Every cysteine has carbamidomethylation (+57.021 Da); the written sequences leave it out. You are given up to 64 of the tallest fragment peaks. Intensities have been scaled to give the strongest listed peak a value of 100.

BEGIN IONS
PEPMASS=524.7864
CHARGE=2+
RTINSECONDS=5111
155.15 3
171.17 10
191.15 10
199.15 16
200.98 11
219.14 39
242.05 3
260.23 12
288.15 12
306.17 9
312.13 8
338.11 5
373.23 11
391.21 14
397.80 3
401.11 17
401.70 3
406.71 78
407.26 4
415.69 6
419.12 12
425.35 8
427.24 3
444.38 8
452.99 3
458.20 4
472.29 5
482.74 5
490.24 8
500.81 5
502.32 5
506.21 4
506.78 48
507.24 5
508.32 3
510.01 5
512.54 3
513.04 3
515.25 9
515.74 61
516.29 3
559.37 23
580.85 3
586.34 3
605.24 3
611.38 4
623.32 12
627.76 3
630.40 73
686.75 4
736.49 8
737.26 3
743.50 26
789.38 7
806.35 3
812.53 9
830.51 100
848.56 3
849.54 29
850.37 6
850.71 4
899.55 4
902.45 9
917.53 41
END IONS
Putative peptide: MSSLADAILK (0.99)
Calculated monoisotopic mass: 1047.5634 Da; Explained intensity: 61%; Cleavages seen: 9 of 9; Source protein: Uncharacterized protein (AB1Y20_020754, A0AB34JY42); Protein's organism: Prymnesium parvum; Residues whose order the peaks leave open: none
Ion assignments:
ion	m/z
y8	830.51
y6	630.40
prec-H2O++	515.74
y9	917.53
b2	219.14
y7	743.50
y5	559.37
b4-H2O	401.11
a4	391.21
b3-H2O	288.15
b4	419.12
y2	260.23
y3	373.23
b2-H2O	200.98
a2	191.15
y8-H2O	812.53
b3	306.17
b9	902.45
y4	444.38
b5	490.24
b8	789.38
b5-H2O	472.29
y9-H2O	899.55
b6	605.24
y4-NH3	427.24

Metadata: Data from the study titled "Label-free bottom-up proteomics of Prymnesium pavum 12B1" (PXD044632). Sample origin: Prymnesium parvum. Experimental condition: strain: 12B1; material: lyophilized cell pellet; extract: tryptic peptides (urea/SDS lysate). Cleaved with trypsin. The measurements used Orbitrap Fusion as the mass spectrometer and CID for fragmentation. Fragment m/z values are accurate only to about 0.5.